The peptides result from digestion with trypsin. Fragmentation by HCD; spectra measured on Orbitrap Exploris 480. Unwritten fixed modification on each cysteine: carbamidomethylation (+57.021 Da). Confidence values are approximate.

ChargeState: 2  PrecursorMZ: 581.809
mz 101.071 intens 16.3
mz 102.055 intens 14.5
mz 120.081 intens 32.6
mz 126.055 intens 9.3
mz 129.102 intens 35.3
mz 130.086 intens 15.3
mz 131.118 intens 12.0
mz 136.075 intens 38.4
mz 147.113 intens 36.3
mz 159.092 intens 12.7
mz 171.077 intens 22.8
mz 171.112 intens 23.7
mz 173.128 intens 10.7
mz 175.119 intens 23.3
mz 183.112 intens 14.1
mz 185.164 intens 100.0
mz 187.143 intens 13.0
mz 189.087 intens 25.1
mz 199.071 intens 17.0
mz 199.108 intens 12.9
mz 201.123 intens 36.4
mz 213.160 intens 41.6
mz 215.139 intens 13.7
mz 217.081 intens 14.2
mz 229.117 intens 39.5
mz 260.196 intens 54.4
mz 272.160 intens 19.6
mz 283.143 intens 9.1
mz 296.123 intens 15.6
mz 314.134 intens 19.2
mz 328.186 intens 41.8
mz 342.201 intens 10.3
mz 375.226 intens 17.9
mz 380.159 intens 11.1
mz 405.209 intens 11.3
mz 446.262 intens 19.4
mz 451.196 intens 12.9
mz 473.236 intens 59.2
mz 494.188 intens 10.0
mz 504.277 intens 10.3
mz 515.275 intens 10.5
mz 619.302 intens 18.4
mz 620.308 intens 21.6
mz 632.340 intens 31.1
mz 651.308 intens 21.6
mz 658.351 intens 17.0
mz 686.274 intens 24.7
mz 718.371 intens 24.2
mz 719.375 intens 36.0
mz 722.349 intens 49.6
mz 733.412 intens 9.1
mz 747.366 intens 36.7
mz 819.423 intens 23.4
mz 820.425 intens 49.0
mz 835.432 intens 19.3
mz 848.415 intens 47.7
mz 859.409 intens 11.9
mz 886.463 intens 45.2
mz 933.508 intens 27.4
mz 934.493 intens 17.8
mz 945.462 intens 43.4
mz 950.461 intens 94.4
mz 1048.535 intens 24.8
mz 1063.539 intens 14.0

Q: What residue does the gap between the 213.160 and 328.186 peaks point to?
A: Here the gap is 115.026, a match for aspartate (D) with its residue mass of 115.027.

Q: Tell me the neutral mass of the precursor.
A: 1161.603 Da = 2 × (m/z − 1.00728).

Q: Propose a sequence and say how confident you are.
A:
#1 VLDLAM(+15.99)VTER - 0.99

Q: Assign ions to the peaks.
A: a2 185.164, y8 950.461, y6 722.349, y8-CH4SO 886.463, b3 328.186, b2 213.160, y1 175.119, y5 651.308, y7 835.432, y6-CH4SO 658.351, Imm-E 102.055, y9 1063.539, y3 405.209, y4 504.277, internal LDL 342.201
Further peaks fit a co-eluting peptide: ESPTDWADLK [z=2] - y1 147.113, b2 217.081, y2 260.196, b3 314.134, y3 375.226, y4 446.262, y5 632.340, y6 747.366, y7 848.415, y8 945.462